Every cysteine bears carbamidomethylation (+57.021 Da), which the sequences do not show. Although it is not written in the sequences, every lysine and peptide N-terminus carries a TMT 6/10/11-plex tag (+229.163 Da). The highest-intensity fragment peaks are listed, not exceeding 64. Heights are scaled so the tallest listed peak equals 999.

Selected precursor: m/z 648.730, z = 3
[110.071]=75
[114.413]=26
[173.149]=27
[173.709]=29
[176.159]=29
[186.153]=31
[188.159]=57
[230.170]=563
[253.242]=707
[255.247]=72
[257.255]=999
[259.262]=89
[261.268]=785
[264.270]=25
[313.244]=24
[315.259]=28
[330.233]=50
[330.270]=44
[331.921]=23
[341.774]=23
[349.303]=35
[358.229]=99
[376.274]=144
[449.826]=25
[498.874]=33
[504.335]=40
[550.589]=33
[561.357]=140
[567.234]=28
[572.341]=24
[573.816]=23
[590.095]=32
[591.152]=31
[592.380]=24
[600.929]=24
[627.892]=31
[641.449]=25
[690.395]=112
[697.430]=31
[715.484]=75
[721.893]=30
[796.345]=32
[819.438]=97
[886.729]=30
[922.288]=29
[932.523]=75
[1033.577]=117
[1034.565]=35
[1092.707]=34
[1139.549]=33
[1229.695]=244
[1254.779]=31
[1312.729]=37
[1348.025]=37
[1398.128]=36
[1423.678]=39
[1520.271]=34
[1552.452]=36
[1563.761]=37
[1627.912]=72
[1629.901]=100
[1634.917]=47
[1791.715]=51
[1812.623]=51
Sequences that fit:
1. QKPVTLEEGQK - very high
PTMs: only the fixed ones
Calculated monoisotopic mass: 1943.1660 Da
Explained intensity: 30%
Backbone bonds with an ion: 9 of 10
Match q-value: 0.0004
From protein: Cell division control protein 42 (MGAL_10B055961, A0A8B6CKY7)
Protein positions: 139-149
Peak identities:
230.170,cleaved tag
330.233,a1+
358.229,b1+
376.274,y1+
504.335,y2+
561.357,y3+
627.892,b7++
690.395,y4+
715.484,b2+
819.438,y5+
932.523,y6+
1033.577,y7+
1229.695,y9+
1254.779,b7+

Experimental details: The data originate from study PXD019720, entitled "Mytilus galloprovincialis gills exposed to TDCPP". Source organism: Mytilus galloprovincialis. Gill proteins extracted in urea/thiourea/CHAPS, pooled (4 gills), acetone-precipitated, reduced, alkylated, trypsin-digested, TMT6plex-labelled, high-pH reversed-phase fractionated (8 fractions); nanoLC-MS/MS on an LTQ Orbitrap Elite. The protease used was trypsin. For these measurements the instrument was LTQ Orbitrap Elite.